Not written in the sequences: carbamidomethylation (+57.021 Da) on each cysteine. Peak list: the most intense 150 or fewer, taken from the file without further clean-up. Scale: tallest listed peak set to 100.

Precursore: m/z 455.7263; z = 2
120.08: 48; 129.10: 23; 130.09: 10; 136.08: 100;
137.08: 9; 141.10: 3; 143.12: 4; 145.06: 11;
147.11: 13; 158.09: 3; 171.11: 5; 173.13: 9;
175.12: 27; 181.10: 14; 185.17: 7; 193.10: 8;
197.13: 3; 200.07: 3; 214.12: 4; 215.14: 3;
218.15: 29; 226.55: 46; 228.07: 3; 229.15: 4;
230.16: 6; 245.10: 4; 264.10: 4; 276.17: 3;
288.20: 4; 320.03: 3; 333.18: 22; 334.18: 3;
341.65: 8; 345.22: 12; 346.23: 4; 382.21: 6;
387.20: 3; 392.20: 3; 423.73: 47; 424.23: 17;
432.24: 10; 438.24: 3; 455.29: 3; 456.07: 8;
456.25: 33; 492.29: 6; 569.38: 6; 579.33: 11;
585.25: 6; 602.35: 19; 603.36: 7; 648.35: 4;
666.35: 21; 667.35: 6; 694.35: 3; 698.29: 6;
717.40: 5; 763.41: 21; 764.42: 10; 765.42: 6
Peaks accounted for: 175.12 y_1, 288.20 y_2, 345.22 y_3, 492.29 y_4, 579.33 y_5, 666.35 y_6, 763.41 y_7, 382.21 y_7^2+, 245.10 b_2, 158.09 y_1-NH3, 648.35 y_6-H2O, 181.10 b_2-CH4SO, 423.73 p-CH4SO^2+, 120.08 F immonium, 346.23 y_3 iso1, 424.23 p-CH4SO^2+ iso1, 764.42 y_7 iso1, 765.42 y_7 iso2
Leading candidate: M(+15.99)PSSFGIR, secure
Elemental formula: C39H63N11O12S
Mass error: +0.2 ppm
Matched intensity: 36%
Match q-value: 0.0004

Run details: The sample comes from Fervidobacterium changbaicum. Conditions of this sample: strain: CBS-1; genome: CP026721. The digestion used trypsin. The experiment used Orbitrap Exploris 480 as its mass spectrometer.